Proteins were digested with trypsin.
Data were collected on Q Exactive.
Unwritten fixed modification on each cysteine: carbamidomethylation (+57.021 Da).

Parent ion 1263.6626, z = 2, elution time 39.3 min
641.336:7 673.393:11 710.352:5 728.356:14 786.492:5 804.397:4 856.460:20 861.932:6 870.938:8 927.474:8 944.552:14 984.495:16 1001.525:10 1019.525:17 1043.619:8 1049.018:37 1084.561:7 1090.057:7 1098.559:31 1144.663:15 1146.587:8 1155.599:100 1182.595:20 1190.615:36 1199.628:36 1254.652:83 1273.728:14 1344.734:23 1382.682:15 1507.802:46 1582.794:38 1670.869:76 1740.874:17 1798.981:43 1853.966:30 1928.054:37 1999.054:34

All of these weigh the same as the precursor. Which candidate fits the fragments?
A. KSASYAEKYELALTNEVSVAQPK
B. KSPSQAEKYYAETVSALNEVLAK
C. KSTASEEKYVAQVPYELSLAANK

Answer B: KSPSQAEKYYAETVSALNEVLAK. Looking at matched b and y ions, we get 2 for A, 23 for B and 2 for C.

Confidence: confident, 99%
Identified fragments:
int(PSQAEK) 641.336
y6 673.393
b7-H2O 710.352
b7 728.356
y7 786.492
b8 856.460
b16-H2O++ 861.932
b16++ 870.938
b17++ 927.474
y9 944.552
b18++ 984.495
b9-H2O 1001.525
b9 1019.525
y10 1043.619
b19++ 1049.018
b20-NH3++ 1090.057
b20++ 1098.559
y11 1144.663
b21-NH3++ 1146.587
b10 1182.595
b22++ 1190.615
y22++ 1199.628
precursor-H2O++ 1254.652
y12 1273.728
y13 1344.734
b12 1382.682
y14 1507.802
b14 1582.794
y15 1670.869
b16 1740.874
y16 1798.981
b17 1853.966
y17 1928.054
y18 1999.054